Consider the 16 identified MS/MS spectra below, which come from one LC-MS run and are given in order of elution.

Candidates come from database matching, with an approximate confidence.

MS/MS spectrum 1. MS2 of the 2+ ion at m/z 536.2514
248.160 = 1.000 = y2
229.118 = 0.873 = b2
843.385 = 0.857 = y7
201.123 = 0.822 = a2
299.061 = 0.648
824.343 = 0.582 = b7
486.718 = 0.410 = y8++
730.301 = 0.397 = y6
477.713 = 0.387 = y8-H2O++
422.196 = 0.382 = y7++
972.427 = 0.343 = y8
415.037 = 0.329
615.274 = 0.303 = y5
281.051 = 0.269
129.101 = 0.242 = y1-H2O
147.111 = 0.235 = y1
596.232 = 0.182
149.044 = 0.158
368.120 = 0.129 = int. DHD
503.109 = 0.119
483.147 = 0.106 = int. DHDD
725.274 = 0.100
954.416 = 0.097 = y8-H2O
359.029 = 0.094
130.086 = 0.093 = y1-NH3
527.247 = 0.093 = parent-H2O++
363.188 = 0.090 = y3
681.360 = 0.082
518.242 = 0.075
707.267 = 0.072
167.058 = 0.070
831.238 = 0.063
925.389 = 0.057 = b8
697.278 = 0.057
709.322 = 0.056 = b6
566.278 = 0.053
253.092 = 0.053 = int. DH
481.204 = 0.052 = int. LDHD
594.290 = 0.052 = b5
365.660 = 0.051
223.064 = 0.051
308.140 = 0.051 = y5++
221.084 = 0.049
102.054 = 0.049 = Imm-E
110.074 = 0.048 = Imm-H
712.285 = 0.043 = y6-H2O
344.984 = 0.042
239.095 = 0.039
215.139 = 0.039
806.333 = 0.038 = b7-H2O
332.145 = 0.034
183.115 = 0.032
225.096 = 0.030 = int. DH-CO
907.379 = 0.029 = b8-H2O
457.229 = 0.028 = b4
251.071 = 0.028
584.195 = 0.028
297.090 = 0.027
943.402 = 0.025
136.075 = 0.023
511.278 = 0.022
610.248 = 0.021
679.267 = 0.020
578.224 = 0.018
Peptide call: VELDHDDTK - 0.99
Matched intensity: 73%

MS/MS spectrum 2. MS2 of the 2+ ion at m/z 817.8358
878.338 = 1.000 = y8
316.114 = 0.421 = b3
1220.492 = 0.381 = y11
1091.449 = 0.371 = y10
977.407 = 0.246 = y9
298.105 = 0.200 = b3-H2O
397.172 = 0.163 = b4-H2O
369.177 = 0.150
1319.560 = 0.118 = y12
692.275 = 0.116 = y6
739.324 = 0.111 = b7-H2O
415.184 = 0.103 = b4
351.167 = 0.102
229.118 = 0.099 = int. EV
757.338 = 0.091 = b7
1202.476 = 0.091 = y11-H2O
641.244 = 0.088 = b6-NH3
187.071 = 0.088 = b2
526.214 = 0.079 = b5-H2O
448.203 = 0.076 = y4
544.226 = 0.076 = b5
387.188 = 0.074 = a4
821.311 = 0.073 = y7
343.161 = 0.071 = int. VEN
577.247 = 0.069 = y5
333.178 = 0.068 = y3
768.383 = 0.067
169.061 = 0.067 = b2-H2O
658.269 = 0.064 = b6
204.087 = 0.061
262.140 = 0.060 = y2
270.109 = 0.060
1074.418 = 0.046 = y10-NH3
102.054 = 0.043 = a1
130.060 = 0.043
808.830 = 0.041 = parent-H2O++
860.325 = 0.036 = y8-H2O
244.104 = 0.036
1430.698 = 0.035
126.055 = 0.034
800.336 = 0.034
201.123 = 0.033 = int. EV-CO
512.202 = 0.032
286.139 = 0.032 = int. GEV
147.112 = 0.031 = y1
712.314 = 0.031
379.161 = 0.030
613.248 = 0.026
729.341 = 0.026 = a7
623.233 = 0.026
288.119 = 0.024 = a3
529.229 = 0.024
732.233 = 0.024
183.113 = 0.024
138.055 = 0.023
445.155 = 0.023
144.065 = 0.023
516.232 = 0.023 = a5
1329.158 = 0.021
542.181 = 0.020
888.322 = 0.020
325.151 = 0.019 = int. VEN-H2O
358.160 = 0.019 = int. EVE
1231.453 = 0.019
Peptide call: EGEVENVGEDEDADK - 0.99
Matched intensity: 83%

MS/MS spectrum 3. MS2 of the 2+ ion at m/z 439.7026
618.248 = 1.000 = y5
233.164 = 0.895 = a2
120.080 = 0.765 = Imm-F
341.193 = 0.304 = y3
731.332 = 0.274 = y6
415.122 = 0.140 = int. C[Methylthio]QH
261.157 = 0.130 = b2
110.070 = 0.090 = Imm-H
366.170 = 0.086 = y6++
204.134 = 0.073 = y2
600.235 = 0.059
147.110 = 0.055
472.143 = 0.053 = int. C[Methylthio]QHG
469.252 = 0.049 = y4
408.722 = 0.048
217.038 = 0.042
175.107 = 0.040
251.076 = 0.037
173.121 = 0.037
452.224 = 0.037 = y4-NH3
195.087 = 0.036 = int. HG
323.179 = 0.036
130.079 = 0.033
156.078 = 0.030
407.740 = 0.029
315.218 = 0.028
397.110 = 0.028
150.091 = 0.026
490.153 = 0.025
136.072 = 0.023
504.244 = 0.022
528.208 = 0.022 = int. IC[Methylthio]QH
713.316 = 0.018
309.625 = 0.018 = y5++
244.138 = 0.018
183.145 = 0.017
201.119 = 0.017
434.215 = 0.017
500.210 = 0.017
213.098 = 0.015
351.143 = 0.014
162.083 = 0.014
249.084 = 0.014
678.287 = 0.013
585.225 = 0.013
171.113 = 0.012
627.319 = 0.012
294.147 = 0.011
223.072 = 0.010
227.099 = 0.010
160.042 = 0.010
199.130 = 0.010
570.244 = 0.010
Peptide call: FIC[Methylthio]QHGK - 0.99
Matched intensity: 82%

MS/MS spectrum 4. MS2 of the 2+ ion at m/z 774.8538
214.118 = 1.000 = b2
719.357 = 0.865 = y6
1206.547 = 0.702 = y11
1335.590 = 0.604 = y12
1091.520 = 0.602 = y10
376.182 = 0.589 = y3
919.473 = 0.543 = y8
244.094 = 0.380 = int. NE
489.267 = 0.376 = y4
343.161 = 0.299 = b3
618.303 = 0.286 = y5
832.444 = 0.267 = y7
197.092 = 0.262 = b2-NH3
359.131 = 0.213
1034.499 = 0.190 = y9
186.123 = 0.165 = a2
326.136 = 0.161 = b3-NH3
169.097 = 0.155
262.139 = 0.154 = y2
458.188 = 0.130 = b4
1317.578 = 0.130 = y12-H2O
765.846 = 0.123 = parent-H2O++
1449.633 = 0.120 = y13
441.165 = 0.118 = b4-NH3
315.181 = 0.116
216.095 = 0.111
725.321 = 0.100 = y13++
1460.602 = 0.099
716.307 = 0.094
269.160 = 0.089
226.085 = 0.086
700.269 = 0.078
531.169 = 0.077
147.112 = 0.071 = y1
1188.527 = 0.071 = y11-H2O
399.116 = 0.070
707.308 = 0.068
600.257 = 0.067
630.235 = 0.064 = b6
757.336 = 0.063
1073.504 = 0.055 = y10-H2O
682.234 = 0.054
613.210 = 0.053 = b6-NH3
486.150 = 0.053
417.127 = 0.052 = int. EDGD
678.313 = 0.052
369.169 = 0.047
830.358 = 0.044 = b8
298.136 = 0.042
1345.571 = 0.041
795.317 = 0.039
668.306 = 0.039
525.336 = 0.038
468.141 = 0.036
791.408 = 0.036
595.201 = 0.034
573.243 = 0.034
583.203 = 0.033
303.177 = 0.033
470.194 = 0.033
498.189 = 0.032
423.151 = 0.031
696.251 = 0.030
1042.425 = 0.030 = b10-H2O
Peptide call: VNEDGDSITEINDK - 0.99
Matched intensity: 80%

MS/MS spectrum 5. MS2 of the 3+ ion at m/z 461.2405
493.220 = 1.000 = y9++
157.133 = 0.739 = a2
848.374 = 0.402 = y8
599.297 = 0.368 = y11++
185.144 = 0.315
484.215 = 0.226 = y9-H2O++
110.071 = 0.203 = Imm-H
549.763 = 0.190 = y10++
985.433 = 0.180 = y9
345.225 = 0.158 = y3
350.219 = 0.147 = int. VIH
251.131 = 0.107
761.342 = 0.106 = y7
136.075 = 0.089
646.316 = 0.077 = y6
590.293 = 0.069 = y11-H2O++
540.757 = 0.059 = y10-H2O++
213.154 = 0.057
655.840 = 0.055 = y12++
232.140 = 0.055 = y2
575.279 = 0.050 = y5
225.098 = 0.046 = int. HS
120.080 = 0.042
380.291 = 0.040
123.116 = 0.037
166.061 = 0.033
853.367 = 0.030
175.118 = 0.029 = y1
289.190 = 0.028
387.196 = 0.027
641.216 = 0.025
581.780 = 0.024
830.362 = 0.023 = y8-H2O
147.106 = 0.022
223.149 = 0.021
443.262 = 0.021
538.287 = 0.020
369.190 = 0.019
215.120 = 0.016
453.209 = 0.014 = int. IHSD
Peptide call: AIVIHSDADDLGR - 0.99
Matched intensity: 81%

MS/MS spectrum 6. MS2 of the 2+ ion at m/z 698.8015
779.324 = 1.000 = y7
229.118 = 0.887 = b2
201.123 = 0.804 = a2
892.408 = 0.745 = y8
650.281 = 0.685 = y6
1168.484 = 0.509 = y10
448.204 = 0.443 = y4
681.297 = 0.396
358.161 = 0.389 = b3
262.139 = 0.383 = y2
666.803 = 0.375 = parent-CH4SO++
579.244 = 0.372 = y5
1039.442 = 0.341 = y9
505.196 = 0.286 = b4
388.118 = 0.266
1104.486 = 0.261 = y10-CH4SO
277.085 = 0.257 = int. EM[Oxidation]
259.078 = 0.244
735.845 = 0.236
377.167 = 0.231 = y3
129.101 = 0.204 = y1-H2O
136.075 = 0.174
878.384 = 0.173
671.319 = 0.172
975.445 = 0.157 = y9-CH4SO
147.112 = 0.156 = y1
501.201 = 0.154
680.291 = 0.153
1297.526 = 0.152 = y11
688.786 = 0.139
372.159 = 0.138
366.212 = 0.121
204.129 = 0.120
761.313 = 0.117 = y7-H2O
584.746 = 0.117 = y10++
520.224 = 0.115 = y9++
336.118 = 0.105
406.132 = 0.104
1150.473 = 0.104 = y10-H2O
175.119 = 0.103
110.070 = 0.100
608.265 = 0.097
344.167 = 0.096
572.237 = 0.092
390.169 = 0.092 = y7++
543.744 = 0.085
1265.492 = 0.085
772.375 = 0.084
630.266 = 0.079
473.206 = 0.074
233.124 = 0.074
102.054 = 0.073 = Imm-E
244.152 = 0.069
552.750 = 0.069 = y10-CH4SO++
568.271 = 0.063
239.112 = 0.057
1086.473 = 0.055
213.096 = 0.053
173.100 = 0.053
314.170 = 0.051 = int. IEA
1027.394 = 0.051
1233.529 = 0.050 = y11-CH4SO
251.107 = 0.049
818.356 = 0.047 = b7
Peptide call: VEEM[Oxidation]IEAMADDK - 0.99
Matched intensity: 70%

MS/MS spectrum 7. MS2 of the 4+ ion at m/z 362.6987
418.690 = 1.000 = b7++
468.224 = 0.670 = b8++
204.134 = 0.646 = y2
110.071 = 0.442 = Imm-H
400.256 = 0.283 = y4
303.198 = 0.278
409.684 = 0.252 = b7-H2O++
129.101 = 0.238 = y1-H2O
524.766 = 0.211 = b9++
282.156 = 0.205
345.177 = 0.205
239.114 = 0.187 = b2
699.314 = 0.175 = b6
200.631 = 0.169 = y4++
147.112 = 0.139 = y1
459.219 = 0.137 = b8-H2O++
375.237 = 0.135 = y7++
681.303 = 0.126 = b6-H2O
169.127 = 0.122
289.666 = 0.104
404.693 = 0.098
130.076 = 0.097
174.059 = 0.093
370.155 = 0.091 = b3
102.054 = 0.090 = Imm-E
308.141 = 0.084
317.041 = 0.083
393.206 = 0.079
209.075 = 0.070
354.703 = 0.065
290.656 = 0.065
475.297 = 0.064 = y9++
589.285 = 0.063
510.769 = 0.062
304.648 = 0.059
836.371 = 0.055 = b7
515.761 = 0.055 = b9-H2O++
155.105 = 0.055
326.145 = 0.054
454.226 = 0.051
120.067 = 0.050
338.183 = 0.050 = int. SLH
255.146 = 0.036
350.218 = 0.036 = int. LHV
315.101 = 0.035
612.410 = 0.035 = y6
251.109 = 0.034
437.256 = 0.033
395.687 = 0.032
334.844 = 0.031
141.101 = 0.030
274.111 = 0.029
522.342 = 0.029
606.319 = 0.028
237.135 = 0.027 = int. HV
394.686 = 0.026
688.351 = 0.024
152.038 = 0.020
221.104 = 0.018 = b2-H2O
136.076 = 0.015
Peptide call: HTMESLHVIPVGK - 0.99
Matched intensity: 69%

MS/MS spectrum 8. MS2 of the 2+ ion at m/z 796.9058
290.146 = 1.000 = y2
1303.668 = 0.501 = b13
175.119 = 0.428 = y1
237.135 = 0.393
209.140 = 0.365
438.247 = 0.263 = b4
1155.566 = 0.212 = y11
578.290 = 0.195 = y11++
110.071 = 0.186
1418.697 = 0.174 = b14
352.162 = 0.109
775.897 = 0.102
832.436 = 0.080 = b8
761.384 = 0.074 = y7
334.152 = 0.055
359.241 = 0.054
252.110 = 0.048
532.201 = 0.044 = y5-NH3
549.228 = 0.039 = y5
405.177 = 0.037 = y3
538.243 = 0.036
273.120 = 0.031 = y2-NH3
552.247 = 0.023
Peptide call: [Gln->pyro-Glu]-QAVRPPAEIVGSDDR - 0.90
Matched intensity: 69%

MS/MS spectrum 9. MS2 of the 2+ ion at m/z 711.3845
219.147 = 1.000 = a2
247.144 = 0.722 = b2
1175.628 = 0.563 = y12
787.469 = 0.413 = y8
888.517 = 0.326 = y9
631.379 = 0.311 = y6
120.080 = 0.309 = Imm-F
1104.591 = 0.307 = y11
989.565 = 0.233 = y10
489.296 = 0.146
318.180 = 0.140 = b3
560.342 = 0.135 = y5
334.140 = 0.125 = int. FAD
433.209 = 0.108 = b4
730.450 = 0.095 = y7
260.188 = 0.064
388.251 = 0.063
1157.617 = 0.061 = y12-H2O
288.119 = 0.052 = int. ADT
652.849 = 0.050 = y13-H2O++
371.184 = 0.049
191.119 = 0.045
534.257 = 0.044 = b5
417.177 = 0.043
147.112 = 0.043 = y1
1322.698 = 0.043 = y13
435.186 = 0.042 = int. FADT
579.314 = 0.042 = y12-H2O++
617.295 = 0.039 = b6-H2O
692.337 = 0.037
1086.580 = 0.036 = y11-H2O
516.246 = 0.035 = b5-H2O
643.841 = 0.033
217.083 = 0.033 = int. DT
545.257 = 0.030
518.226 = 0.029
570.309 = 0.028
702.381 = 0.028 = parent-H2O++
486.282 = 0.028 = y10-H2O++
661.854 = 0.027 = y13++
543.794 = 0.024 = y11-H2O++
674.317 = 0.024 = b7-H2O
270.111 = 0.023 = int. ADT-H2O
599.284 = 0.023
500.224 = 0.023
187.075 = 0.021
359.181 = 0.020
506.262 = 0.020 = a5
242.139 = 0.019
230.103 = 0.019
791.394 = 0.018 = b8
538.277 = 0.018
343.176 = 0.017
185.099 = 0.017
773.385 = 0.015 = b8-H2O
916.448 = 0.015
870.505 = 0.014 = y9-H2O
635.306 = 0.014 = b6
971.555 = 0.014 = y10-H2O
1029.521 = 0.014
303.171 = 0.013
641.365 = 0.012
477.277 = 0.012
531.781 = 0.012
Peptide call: VFADTTGVAATQLK - 0.99
Matched intensity: 87%

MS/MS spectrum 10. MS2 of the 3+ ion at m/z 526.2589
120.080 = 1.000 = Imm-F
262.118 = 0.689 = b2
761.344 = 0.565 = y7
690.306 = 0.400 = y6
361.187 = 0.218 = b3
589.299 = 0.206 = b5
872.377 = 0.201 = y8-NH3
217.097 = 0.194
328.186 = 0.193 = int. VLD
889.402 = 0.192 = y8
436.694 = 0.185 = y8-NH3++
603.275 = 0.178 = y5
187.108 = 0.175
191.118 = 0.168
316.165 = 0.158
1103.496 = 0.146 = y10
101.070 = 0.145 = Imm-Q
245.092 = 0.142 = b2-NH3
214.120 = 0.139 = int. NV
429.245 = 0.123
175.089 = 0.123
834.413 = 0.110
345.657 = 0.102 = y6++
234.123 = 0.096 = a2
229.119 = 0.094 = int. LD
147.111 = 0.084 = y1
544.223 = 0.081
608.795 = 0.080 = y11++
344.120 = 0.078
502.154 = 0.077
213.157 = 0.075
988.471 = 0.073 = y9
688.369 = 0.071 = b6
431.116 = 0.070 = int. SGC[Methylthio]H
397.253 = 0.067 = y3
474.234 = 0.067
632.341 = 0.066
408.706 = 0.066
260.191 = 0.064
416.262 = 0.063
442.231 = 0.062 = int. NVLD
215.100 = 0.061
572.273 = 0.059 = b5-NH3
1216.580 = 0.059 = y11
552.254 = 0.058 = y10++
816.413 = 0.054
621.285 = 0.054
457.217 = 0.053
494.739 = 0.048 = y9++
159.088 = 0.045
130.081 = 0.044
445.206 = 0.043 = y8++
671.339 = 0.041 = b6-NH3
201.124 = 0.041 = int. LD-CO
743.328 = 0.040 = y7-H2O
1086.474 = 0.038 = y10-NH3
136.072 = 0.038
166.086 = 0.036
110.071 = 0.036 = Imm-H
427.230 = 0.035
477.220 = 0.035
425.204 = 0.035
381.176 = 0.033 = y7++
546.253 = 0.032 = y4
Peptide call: FNVLDVQASGC[Methylthio]HIK - 0.99
Matched intensity: 73%

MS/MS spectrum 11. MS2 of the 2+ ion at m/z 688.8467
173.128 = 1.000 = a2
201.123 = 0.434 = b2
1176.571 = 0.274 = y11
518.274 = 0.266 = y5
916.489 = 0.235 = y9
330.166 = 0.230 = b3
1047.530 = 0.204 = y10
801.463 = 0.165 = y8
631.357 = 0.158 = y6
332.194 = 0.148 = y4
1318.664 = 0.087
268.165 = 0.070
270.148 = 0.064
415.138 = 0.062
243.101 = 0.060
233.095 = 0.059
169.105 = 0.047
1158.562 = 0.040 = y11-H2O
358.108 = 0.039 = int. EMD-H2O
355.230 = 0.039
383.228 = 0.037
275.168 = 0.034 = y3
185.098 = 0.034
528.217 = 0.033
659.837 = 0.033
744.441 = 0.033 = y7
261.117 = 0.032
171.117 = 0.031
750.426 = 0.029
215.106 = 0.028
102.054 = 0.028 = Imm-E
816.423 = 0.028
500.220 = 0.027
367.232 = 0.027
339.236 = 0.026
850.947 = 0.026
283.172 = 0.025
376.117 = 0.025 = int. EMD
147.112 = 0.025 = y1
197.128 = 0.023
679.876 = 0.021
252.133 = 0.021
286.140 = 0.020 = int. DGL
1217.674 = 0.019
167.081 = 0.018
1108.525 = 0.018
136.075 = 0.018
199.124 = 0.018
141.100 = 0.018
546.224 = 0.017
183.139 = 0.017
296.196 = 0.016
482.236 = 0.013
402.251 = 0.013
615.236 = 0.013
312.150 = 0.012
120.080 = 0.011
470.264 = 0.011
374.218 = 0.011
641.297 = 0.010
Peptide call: SIEMDGLIWGGAK - 0.99
Matched intensity: 73%

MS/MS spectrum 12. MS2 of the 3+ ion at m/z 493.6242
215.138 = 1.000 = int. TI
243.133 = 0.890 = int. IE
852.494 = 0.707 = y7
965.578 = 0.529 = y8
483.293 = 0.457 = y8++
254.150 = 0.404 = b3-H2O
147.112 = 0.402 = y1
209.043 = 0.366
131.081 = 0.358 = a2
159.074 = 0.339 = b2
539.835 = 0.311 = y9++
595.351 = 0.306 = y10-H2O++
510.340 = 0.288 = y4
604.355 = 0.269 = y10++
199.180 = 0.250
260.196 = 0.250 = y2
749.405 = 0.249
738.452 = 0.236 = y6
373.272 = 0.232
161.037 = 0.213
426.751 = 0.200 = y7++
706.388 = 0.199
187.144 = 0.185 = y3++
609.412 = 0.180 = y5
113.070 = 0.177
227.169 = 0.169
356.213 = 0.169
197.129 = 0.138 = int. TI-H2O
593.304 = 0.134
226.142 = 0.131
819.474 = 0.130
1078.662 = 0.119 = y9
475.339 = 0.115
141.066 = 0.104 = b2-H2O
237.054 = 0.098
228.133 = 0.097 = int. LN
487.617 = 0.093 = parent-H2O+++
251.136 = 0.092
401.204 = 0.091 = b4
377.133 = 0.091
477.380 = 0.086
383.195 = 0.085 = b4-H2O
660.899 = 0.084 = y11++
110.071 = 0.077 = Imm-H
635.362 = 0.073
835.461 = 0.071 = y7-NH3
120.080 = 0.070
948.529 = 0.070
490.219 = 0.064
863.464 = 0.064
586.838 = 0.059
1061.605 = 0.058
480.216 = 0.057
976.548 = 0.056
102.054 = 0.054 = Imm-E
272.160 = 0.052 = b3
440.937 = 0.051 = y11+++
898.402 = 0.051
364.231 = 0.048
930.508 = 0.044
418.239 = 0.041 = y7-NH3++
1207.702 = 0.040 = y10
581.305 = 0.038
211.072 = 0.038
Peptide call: GTIEILNEVHLIK - 0.99
Matched intensity: 70%

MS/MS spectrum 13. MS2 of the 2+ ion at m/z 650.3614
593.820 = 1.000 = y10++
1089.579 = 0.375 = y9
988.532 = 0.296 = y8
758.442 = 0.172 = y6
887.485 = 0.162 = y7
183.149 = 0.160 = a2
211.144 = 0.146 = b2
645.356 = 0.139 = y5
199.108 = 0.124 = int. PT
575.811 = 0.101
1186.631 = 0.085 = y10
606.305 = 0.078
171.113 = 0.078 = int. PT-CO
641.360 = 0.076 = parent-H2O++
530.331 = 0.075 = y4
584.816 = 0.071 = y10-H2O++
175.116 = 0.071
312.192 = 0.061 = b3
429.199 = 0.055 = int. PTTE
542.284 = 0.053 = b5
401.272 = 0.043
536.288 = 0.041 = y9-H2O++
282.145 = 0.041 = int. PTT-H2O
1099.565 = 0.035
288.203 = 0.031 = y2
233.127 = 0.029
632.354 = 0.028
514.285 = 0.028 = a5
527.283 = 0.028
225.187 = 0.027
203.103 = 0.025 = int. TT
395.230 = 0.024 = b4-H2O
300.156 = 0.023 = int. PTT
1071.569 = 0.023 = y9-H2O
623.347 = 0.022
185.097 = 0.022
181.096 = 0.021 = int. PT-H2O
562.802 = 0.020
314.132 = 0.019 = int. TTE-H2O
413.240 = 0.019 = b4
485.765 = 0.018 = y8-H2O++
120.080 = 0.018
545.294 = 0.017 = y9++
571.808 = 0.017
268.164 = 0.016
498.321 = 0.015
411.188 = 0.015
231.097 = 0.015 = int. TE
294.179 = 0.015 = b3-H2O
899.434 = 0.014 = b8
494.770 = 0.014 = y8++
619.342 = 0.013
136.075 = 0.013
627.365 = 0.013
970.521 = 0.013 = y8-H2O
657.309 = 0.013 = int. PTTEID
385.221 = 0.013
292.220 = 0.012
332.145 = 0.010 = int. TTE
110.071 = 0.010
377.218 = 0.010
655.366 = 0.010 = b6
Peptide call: LPTTEIDELLR - 0.99
Matched intensity: 84%

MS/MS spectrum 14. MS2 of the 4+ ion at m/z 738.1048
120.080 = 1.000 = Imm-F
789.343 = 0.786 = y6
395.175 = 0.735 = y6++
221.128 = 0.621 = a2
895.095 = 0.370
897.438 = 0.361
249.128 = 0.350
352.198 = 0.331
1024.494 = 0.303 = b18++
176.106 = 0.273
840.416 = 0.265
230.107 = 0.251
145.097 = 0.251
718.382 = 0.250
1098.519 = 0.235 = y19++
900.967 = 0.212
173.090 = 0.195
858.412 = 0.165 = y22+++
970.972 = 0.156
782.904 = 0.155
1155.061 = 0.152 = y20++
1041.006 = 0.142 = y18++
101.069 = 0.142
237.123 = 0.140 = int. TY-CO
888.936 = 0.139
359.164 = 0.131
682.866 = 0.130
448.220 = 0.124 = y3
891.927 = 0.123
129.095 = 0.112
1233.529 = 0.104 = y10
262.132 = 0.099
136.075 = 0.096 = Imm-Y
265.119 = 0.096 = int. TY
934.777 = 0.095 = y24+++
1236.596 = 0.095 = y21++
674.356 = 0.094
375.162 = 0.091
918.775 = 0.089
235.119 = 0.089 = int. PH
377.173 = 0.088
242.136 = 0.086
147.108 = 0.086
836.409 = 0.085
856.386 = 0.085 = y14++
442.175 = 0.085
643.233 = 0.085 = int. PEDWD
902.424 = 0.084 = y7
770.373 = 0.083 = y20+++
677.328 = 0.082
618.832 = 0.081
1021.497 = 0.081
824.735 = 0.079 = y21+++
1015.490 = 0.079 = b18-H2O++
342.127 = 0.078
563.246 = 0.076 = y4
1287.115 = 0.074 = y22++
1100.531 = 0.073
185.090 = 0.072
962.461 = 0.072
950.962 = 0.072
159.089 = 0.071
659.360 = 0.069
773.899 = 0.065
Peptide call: FTQTYLDGALKPHLMSEDIPEDWDK - 0.99
Matched intensity: 49%

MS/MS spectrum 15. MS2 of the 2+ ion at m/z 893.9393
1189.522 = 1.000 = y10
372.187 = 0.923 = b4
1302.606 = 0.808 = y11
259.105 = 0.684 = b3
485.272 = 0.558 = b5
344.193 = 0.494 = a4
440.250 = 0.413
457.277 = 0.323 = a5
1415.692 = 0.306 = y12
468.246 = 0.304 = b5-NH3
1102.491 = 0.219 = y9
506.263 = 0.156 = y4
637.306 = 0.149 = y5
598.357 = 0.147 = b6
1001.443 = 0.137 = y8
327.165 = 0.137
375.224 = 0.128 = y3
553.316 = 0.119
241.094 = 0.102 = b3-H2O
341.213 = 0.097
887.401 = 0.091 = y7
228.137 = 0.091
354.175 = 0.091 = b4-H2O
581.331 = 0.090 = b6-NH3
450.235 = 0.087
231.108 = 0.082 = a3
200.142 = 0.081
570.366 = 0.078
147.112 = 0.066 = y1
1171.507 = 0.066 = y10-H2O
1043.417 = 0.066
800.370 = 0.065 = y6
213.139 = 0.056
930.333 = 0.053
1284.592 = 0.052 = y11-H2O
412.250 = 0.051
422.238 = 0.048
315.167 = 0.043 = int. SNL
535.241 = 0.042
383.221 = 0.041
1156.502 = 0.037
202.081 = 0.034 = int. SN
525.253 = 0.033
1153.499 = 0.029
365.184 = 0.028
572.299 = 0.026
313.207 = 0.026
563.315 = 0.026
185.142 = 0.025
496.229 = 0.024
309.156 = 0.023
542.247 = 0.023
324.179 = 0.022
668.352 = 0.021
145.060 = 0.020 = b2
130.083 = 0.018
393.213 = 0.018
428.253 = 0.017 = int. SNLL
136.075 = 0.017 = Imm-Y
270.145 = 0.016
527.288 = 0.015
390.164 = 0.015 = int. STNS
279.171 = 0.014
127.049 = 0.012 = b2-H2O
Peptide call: GSNLLISTNSYMMDLK - 0.99
Matched intensity: 79%

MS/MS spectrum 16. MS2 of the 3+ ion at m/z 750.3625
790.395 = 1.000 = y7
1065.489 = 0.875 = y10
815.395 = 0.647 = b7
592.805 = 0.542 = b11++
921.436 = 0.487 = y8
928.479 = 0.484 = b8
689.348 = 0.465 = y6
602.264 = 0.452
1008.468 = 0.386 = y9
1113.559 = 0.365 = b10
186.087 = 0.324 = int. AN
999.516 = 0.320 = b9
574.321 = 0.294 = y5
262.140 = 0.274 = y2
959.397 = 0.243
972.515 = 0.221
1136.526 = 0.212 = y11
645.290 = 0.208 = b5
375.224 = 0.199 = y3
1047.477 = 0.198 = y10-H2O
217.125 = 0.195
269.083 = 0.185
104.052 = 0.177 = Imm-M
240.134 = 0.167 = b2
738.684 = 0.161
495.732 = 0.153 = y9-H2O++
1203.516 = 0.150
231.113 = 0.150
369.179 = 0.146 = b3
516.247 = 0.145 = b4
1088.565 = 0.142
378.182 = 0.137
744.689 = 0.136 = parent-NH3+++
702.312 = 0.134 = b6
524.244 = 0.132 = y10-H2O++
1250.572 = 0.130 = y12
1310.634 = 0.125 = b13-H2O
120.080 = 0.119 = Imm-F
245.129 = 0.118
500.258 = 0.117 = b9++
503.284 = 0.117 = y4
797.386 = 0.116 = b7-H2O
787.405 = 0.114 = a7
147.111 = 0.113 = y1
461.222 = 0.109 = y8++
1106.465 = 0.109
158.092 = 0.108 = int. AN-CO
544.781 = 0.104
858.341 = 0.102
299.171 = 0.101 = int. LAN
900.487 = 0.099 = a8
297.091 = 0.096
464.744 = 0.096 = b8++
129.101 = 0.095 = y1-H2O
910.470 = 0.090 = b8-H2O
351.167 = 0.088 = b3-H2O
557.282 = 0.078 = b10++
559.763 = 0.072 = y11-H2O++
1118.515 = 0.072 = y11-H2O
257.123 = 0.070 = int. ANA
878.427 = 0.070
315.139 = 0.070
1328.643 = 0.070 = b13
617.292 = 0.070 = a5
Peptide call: [Gln->pyro-Glu]-QKEFEGLLANAGSMTDAQIDK - 0.99
Matched intensity: 80%

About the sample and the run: Origin (species): Heligmosomoides polygyrus bakeri. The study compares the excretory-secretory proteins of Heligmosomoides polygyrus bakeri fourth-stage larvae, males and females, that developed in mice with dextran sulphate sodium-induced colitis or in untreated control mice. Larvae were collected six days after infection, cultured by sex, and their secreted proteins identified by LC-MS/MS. L4 larvae collected 6 days post infection, cultured in vitro by sex; excretory-secretory proteins trypsin digested; LC-MS/MS on LTQ Orbitrap Elite (HCD); Mascot search against NCBInr Nematoda. The sample: material: excretory-secretory products; time: L4 stage (6 days post infection). The protease here was trypsin. Source instrument: LTQ Orbitrap Elite.